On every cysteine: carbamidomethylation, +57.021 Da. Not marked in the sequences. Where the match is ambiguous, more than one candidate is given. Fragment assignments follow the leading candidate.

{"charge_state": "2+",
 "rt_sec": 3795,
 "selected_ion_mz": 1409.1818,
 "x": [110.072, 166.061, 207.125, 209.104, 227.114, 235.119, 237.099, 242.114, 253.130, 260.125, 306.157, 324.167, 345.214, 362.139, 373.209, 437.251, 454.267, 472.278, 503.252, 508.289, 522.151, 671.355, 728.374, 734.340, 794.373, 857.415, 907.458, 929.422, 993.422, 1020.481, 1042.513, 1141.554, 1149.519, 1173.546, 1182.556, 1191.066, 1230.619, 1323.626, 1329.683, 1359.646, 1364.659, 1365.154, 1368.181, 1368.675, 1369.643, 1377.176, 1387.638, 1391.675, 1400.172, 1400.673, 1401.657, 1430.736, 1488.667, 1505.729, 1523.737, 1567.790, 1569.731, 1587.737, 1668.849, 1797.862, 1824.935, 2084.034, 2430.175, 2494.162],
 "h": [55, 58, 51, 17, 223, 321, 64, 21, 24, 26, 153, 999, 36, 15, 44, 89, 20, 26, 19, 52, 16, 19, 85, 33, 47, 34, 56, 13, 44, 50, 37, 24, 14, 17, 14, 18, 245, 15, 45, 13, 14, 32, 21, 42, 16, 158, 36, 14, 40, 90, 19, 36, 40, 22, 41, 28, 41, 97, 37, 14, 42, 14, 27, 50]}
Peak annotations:
227.11 → y2 +HA
324.17 → y3 +P
437.25 → y4 +L
508.29 → y5 +A
671.36 → y6 +Y
728.37 → y7 +G
857.42 → y8 +E
1020.48 → y9 +Y
1230.62 → y11 +PI
1329.68 → y12 +V
1430.74 → y13 +T
1567.79 → y14 +H
1668.85 → y15 +T
1824.94 → y17 +GV
1042.51 → y20 2+ +SGD
1173.55 → y22 2+ +M(ox)D
260.13 → b3 +TTG
373.21 → b4 +I
472.28 → b5 +V
734.34 → b7 +M(ox)D
993.42 → b10 +SGD
1149.52 → b12 +GV
1488.67 → b15 +THT
1587.74 → b16 +V
794.37 → b16 2+
1797.86 → b18 +PI
1191.07 → b23 2+
1364.66 → b26 2+ +LPH
209.10 → y2-H2O
306.16 → y3-H2O
242.11 → b3-H2O
454.27 → b5-H2O
929.42 → b10-CH4SO
1323.63 → b14-CH4SO
1523.74 → b16-CH4SO
1569.73 → b16-H2O
2430.18 → b24-CH4SO
345.21 → a4
1377.18 → prec-CH4SO 2+
1400.17 → prec-H2O 2+
1400.67 → prec-NH3 2+
207.13 → PH-CO internal
235.12 → PH internal
362.14 → VM(ox)D internal
503.25 → PIYE internal
110.07 → immonium H
1365.15 → b26 2+ isotope
Suggested sequence: TTGIVM(ox)DSGDGVTHTVPIYEGYALPHA
Confidence: 99%
Error: +5.8 ppm; Matched intensity: 88%; Cleavage: one end was not made by the enzyme

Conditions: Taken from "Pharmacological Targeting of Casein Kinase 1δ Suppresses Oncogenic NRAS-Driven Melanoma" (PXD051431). Sample organism: Homo sapiens. Recorded for this sample: strain: SK-MEL-103; material: cells; treatment: bait: FLAG-S-NRAS Q61R; extract: tandem affinity purification (anti-FLAG then S-protein). Proteins were proteolysed with trypsin. Recorded with HCD fragmentation (instrument: Q Exactive).